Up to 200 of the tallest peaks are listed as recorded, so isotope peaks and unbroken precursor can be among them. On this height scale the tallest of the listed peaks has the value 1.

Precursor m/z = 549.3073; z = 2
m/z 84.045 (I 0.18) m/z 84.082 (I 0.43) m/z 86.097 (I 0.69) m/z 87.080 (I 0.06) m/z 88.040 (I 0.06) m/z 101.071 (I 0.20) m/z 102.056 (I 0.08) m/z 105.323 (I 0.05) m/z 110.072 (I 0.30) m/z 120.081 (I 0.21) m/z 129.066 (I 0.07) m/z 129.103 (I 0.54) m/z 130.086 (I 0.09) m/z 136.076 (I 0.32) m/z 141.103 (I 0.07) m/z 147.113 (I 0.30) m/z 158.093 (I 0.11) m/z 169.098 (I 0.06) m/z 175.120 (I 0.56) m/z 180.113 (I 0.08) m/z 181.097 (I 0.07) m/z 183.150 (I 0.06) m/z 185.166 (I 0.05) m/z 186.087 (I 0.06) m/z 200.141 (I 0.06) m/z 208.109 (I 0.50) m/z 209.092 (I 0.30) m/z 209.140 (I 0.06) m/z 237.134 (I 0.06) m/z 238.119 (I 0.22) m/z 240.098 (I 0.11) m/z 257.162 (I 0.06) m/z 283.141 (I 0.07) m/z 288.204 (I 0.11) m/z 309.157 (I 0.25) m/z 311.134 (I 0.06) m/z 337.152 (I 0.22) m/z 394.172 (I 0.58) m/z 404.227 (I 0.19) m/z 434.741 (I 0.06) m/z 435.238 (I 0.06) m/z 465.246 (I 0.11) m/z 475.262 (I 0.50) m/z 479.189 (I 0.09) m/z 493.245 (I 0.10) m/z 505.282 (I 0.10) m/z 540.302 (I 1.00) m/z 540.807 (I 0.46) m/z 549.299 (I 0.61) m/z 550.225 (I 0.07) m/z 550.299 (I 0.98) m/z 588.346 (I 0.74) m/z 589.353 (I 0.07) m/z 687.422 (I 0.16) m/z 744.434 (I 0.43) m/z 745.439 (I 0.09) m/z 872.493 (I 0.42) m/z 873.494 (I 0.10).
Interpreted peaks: y1 +R = 175.120; y4 +SAA = 404.227; y5 +A = 475.262; y6 +I = 588.346; y7 +V = 687.422; y8 +G = 744.434; y10 +GA = 872.493; b3 +QPG = 283.141; y1-NH3 = 158.093; b2-H2O = 208.109; b2-NH3 = 209.092; b4-NH3 = 337.152; b5-NH3 = 394.172; b6-NH3 = 493.245; a1 = 101.071; prec-H2O 2+ = 540.302; GA internal = 129.066; GAG internal = 186.087; imm(Q-NH3) = 84.045; imm(L/I) = 86.097; prec-H2O 2+ isotope = 540.807; y6 isotope = 589.353; y8 isotope = 745.439; y10 isotope = 873.494
Sequence: QPGAGVIASAAR [99%]
Modifications: none
Calculated monoisotopic mass: 1096.5989 Da
Mass error: +1.0 ppm
Intensity explained: 57%
From protein: UDP-3-O-acyl-N-acetylglucosamine deacetylase (lpxC, A1BAK6)
Position in protein: 290-301
Taxon: Paracoccus denitrificans
Observed mass: 1096.600 Da

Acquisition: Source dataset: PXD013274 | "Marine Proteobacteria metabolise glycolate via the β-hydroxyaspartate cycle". The origin of the sample is Paracoccus denitrificans PD1222. Conditions of this sample: strain: PD1222; material: cells; time: mid-exponential phase; extract: SDS lysate, tryptic peptides (SP3). Proteolysis: trypsin. Instrument for these spectra: Q Exactive.